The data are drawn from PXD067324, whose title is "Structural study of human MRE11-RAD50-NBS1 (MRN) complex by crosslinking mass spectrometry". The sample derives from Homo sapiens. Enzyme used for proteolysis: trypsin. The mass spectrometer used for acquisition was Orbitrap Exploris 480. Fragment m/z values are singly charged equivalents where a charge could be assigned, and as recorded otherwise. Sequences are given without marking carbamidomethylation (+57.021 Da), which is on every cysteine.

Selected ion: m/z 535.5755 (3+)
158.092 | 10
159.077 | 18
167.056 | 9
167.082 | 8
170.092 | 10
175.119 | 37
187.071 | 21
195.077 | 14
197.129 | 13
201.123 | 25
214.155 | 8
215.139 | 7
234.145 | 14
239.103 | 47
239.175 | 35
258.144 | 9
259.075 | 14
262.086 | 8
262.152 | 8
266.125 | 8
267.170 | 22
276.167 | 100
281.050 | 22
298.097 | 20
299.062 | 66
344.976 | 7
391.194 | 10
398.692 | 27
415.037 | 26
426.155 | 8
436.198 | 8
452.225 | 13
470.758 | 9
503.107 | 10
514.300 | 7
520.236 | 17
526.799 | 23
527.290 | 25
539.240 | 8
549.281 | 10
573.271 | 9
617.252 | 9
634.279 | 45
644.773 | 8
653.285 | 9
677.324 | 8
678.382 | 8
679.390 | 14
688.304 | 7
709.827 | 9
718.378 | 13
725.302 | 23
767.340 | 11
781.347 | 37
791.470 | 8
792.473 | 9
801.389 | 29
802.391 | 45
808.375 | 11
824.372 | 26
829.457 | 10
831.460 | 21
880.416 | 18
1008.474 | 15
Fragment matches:
* 175.119 = y(1)
* 276.167 = y(2)
* 391.194 = y(3)
* 520.236 = y(4)
* 634.279 = y(5)
* 781.347 = y(6)
* 880.416 = y(7)
* 1008.474 = y(8)
* 573.271 = y(9)^2
* 653.285 = y(10)^2
* 709.827 = y(11)^2
* 767.340 = y(12)^2
* 187.071 = b(2)
* 725.302 = b(6)
* 824.372 = b(7)
* 158.092 = y(1)-NH3
* 617.252 = y(5)-NH3
* 644.773 = y(10)-NH3^2
* 159.077 = a(2)
* 426.155 = CHQ internal
* 539.240 = ICHQ internal
Match: ADICHQVFNEDTR [0.99]
Formula: C66H101N21O24S
Theoretical neutral mass: 1603.7049 Da
Share of listed intensity explained: 39%
From protein: Serine-protein kinase ATM (ATM, Q13315)
Residues: 350-362
Observed mass: 1603.705 Da
Specificity: one end was not made by the enzyme
Order not shown by the fragments: none